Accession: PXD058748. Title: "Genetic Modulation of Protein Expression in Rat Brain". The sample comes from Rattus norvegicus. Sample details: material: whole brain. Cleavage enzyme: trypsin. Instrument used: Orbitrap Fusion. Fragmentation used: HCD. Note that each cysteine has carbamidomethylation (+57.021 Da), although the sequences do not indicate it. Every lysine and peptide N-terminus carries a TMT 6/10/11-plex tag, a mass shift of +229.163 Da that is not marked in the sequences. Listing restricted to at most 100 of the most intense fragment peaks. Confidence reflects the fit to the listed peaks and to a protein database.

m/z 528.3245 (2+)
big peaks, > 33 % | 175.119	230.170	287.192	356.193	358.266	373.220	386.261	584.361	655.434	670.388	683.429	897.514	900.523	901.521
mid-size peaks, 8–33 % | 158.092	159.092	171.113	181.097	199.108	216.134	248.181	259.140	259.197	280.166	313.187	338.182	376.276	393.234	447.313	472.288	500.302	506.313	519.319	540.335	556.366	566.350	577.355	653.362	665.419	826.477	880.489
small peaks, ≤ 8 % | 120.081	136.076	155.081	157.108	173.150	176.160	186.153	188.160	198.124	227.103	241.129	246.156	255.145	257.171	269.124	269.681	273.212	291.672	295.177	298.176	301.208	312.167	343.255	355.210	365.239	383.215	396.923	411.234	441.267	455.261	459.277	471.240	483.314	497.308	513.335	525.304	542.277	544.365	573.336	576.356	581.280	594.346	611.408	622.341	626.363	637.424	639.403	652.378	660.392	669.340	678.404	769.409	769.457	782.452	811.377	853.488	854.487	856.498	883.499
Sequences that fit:
  GVPTVPTR (confidence 0.99)
Precursor error: +0.6 ppm; Matched intensity: 63%; Cleavages seen: 6 of 7; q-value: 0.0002; Protein: Armadillo repeat containing, X-linked 2 (Armcx2, A0A8I5ZLU9); Taxon: Rattus norvegicus; Observed mass: 1054.634 Da; Order not shown by the fragments: P6-T7
Peak labels: y1+ = 175.119 | y3+ = 373.220 | y4+ = 472.288 | y5+ = 573.336 | y6+ = 670.388 | y7+ = 769.457 | b1+ = 287.192 | b2+ = 386.261 | b3+ = 483.314 | b4+ = 584.361 | b5+ = 683.429 | y1-H2O+ = 157.108 | y1-NH3+ = 158.092 | y2-NH3+ = 259.140 | y3-H2O+ = 355.210 | y3-NH3+ = 356.193 | y4-NH3+ = 455.261 | y6-H2O+ = 652.378 | y6-NH3+ = 653.362 | b4-H2O+ = 566.350 | b5-H2O+ = 665.419 | a1+ = 259.197 | a2+ = 358.266 | a4+ = 556.366 | a5+ = 655.434 | precursor-H2O++ = 519.319 | int. PT-CO = 171.113 | int. PT-H2O = 181.097 | int. PT = 199.108 | int. VPT-H2O = 280.166 | int. VPT = 298.176 | whole tag = 230.170